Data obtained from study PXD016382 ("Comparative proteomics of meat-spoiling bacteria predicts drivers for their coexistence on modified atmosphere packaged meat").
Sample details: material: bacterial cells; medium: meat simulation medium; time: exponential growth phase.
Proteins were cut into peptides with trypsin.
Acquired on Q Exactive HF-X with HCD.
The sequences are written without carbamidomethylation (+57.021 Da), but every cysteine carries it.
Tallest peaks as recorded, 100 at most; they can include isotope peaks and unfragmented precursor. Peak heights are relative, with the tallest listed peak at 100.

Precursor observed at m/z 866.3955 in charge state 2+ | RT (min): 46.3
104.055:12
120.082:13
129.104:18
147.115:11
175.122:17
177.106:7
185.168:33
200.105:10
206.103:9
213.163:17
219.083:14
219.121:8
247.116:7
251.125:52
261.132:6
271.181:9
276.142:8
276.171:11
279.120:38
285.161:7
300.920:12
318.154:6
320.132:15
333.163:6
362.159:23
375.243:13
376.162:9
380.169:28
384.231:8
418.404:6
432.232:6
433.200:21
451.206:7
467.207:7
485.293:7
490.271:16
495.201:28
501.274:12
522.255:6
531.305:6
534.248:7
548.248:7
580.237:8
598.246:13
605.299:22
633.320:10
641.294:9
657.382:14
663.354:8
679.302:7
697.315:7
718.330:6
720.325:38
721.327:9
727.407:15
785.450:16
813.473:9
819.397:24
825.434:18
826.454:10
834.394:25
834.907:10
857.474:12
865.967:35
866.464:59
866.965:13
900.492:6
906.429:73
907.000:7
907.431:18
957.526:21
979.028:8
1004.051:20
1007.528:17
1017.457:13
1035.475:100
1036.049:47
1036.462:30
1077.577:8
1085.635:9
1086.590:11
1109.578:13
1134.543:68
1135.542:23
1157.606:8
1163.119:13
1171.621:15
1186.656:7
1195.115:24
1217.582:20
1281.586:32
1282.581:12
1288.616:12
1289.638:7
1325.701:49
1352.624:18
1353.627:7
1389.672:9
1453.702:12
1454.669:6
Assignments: 104.06 = Imm-M | 120.08 = Imm-F | 175.12 = y1 | 219.08 = int. AM[Oxidation] | 219.12 = int. M[Oxidation]V-CO | 247.12 = int. M[Oxidation]V | 251.13 = a2 | 276.17 = y2 | 279.12 = b2 | 318.15 = int. AM[Oxidation]V | 320.13 = int. TAM[Oxidation] | 362.16 = b3-H2O | 375.24 = y3 | 376.16 = int. M[Oxidation]VE | 380.17 = b3 | 433.20 = b4-H2O | 451.21 = b4 | 490.27 = y4 | 534.25 = b5-CH4SO | 580.24 = b5-H2O | 598.25 = b5 | 605.30 = y5 | 633.32 = b6-CH4SO | 641.29 = y11²⁺ | 679.30 = b6-H2O | 697.32 = b6 | 718.33 = y13-H2O²⁺ | 720.33 = y6 | 721.33 = y6 iso1 | 819.40 = y7 | 834.39 = parent-CH4SO²⁺ | 906.43 = y8 | 907.43 = y8 iso1 | 1017.46 = y9-H2O | 1035.48 = y9 | 1134.54 = y10 | 1135.54 = y10 iso1 | 1217.58 = y11-CH4SO | 1281.59 = y11 | 1282.58 = y11 iso1 | 1288.62 = y12-CH4SO | 1352.62 = y12 | 1353.63 = y12 iso1 | 1389.67 = y13-CH4SO
Top hit: MFTAM[Oxidation]VESVDDDVTR
Est. probability: 99%
Molecular formula: C71H114N18O28S2; Monoisotopic mass: 1730.7491 Da; Precursor error: +15.8 ppm; Explained intensity: 53%; Cleavages seen: 13 of 14; From protein: Protein translocase subunit SecA (secA, A0A2X0R1Y7); Location: 757-771; Taxon: Brochothrix thermosphacta; Observed mass: 1730.776 Da; Order taken from the database: M1-F2